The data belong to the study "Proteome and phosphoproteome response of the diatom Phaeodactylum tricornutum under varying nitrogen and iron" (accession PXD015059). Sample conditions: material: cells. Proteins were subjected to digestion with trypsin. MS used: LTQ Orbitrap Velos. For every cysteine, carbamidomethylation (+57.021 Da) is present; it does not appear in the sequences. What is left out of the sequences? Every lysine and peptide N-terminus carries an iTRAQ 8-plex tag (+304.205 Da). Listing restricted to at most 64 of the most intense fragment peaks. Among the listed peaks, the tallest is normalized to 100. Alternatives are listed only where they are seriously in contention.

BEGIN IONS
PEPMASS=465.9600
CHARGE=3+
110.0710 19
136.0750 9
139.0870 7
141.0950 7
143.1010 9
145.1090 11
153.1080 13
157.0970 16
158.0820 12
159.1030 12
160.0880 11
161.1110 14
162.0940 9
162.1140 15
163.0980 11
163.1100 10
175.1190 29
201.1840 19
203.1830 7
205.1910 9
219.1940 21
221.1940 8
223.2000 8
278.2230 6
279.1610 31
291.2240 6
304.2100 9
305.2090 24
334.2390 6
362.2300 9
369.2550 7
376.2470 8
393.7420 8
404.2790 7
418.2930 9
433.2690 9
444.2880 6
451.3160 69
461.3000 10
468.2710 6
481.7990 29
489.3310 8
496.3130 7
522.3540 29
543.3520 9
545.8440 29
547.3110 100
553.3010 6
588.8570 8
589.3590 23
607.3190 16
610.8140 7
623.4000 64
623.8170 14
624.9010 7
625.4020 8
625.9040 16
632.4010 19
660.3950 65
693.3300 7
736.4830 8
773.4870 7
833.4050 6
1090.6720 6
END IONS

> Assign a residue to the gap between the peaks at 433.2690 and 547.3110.
The distance between the peaks is 114.0420, which fits the residue mass of asparagine (N), 114.0429.

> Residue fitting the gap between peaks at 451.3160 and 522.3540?
It works out to 71.0380, which fits alanine (A) (residue mass 71.0371).

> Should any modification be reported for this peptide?
No.

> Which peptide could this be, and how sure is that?
GANIITAK
P(correct): 99%

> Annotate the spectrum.
b3 547.3110
y1 451.3160
b4 660.3950
y3 623.4000
y2 522.3540
intact tag 305.2090
a4 632.4010
b2 433.2690
b1 362.2300
y4 736.4830
a1 334.2390

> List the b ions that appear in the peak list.
b1, b2, b3 and b4.

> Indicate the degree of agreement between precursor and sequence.
The error is -8.9 ppm relative to the theoretical m/z of 465.9642.

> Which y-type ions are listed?
y1, y2, y3 and y4.